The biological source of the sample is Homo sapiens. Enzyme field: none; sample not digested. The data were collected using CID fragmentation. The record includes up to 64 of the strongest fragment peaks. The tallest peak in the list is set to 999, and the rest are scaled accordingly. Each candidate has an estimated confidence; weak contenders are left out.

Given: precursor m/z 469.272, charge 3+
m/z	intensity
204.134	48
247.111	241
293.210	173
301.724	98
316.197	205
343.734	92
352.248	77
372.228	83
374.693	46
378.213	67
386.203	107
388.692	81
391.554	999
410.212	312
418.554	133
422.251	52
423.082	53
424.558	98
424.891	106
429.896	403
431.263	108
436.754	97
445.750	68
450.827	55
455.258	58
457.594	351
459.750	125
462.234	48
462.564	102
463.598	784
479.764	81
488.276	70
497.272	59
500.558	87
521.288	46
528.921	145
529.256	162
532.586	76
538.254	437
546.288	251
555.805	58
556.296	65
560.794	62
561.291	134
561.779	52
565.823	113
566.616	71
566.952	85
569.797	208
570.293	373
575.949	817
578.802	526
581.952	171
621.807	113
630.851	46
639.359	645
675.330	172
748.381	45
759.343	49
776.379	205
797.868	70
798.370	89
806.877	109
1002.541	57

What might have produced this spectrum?
KFKLITEDVQGK
Posterior probability: 99%
Not ruled out: -

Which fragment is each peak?
- 463.598: p-NH3³⁺
- 639.359: y_11²⁺
- 546.288: y_5
- 776.379: y_7
- 675.330: y_6
- 529.256: y_5-NH3
- 565.823: y_10²⁺
- 431.263: y_4
- 479.764: b_8-NH3²⁺
- 388.692: y_7²⁺
- 488.276: b_8²⁺
- 1002.541: y_9
- 422.251: b_7-NH3²⁺
- 759.343: y_7-NH3
- 204.134: y_2
- 630.851: y_11-NH3²⁺

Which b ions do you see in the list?
b8.

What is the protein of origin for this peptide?
Small ribosomal subunit protein eS1 (RPS3A, P61247), residues 83 to 94.

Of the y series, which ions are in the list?
y2, y4, y5, y6, y7, y9, y10 and y11.

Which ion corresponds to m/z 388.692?
m/z 388.692 is identified as y_7²⁺, representing the last 7 residues (TEDVQGK), charge 2+.